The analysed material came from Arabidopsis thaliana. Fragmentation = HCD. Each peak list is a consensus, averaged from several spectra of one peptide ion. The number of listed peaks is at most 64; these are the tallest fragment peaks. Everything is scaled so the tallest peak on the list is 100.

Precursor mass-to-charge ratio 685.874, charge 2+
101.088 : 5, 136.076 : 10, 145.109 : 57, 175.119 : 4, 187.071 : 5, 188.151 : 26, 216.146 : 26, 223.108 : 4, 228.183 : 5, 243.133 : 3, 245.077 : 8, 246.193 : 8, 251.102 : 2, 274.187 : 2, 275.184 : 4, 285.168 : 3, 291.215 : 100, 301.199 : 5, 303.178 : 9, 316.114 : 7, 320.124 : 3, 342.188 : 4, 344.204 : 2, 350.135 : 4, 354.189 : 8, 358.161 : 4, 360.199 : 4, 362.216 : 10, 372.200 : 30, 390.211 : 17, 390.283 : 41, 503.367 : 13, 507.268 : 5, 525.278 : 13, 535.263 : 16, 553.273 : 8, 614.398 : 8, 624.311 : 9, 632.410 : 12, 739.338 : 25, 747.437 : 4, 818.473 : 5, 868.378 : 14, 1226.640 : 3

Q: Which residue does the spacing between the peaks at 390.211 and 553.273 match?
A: With a residue mass of 163.063, tyrosine (Y) matches the gap of 163.062.

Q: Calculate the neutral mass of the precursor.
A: The calculation (m/z − 1.00728) × 2 returns 1369.733 Da.

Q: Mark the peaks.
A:
| m/z | ion |
|---|---|
| 291.215 | y(1) |
| 390.283 | y(2) |
| 503.367 | y(3) |
| 632.410 | y(4) |
| 747.437 | y(5) |
| 818.473 | y(6) |
| 216.146 | b(1) |
| 303.178 | b(2) |
| 390.211 | b(3) |
| 553.273 | b(4) |
| 624.311 | b(5) |
| 739.338 | b(6) |
| 868.378 | b(7) |
| 274.187 | y(1)-NH3 |
| 614.398 | y(4)-H2O |
| 285.168 | b(2)-H2O |
| 372.200 | b(3)-H2O |
| 535.263 | b(4)-H2O |
| 188.151 | a(1) |
| 275.184 | a(2) |
| 362.216 | a(3) |
| 525.278 | a(4) |
| 187.071 | int. AD |
| 223.108 | int. SY-CO |
| 243.133 | int. EL |
| 245.077 | int. DE |
| 251.102 | int. SY |
| 316.114 | int. ADE |
| 350.135 | int. YAD |
| 358.161 | int. DEL |
| 136.076 | Y immonium |
| 145.109 | tag ion |

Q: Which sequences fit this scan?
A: (itraq4)-ASSYADELVK(itraq4)
Confidence: 0.99
Competing matches: nothing close

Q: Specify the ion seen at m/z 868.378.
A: What appears at m/z 868.378 is b(7), namely the first 7 residues (ASSYADE), charge 1+.

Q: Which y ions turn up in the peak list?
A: y1, y2, y3, y4, y5 and y6.

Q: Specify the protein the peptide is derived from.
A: Fructose-bisphosphate aldolase 2, chloroplastic (FBA2, Q944G9), residues 48 to 57.

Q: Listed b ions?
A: b1, b2, b3, b4, b5, b6 and b7.